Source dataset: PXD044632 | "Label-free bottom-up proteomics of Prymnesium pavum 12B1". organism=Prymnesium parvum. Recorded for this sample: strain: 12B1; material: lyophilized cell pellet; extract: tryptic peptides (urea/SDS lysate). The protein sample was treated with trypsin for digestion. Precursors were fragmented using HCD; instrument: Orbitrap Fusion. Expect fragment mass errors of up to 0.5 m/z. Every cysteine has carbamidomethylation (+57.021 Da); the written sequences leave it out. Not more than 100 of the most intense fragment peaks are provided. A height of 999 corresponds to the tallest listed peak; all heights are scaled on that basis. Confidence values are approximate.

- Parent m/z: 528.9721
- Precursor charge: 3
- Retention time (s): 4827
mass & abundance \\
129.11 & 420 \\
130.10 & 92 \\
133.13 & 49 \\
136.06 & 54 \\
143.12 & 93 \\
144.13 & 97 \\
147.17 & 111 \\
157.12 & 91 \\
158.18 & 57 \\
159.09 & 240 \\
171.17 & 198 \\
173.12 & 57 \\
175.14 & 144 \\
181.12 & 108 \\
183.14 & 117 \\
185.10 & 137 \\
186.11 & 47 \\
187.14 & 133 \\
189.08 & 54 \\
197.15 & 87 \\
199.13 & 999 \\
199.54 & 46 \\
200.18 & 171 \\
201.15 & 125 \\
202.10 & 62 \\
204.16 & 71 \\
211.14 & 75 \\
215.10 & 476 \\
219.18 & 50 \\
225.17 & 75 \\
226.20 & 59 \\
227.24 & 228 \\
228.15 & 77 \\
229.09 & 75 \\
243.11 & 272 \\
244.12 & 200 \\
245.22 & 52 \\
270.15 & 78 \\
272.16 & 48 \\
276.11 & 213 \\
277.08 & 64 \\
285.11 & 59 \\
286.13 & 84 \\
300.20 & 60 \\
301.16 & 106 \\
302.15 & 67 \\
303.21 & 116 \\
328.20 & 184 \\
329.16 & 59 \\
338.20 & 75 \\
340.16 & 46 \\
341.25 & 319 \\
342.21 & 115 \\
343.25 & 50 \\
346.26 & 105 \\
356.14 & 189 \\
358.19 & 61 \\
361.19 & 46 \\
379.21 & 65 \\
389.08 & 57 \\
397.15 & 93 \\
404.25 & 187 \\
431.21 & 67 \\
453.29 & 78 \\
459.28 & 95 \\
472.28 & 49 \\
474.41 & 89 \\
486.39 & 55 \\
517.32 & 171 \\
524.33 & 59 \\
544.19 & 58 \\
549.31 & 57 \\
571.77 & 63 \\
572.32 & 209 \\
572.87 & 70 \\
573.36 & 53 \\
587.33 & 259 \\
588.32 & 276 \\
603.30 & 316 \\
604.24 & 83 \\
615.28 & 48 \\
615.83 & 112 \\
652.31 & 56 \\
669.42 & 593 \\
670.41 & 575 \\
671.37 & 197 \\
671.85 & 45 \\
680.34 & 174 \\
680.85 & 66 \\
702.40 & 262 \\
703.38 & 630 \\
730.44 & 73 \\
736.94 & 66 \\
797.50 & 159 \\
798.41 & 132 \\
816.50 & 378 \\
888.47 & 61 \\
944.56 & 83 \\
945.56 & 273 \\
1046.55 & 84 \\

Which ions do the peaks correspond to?
a2: 199.13
y6: 669.42
b2: 227.24
y5: 572.32
b3: 356.14
a3 or y3-18: 328.20
y12^2: 680.34
y7: 797.50
y1: 175.14
y11^2: 615.83
y3: 346.26
y4: 459.28
y1-18: 157.12
y8: 944.56
b3-18: 338.20
y2-17: 272.16

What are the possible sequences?
LIESPTFKPLLGNR (0.99)

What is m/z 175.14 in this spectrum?
m/z 175.14 is due to y1, that is, the last residue (R), charge 1+.

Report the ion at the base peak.
m/z 199.13 = a2; the first 2 residues (LI), charge 1+, minus CO.

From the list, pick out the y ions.
y1, y3, y4, y5, y6, y7, y8, y11 and y12.

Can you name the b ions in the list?
b2 and b3.